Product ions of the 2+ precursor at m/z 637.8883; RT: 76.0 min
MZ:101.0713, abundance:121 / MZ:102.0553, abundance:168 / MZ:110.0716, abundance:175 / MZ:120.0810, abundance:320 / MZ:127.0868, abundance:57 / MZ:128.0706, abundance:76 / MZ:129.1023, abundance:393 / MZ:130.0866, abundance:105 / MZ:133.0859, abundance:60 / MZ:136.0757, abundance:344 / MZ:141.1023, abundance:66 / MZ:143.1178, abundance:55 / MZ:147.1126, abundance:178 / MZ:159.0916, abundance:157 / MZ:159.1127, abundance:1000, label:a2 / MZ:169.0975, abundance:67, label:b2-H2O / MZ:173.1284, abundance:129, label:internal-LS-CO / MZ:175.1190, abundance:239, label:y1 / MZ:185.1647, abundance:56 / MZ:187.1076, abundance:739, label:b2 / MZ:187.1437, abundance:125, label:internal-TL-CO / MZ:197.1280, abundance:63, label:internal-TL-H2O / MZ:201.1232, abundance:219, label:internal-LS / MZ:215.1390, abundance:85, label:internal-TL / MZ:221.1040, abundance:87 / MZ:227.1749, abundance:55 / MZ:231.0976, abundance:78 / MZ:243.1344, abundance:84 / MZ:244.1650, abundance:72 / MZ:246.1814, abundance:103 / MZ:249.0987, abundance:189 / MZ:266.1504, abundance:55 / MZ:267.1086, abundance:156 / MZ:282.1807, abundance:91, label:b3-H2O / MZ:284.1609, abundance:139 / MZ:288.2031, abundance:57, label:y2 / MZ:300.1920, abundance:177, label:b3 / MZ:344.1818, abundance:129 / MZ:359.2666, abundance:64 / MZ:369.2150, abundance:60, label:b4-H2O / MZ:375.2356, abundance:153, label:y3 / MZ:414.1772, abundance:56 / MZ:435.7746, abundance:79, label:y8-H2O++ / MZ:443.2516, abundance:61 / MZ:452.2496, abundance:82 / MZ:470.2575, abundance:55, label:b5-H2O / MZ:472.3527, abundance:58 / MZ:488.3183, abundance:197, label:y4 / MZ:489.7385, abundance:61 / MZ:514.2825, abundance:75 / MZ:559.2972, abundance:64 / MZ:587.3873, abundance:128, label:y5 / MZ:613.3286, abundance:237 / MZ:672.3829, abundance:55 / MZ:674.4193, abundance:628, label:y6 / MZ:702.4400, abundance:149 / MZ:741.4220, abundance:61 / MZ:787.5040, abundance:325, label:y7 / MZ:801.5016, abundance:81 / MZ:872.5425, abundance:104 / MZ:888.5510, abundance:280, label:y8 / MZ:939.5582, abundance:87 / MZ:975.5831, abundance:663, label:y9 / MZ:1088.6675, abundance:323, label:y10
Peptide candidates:
- SVLSTLSVLSIR, secure, 99%
Protein match: Protein LTV1 homolog (LTV1, Q7KN79) | Protein positions: 424-435 | Taxon: Drosophila melanogaster | Neutral mass: 1273.762 Da

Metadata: This sample is of Drosophila melanogaster origin. Digestion was done with trypsin. The instrument was Q Exactive, and the fragmentation method was HCD.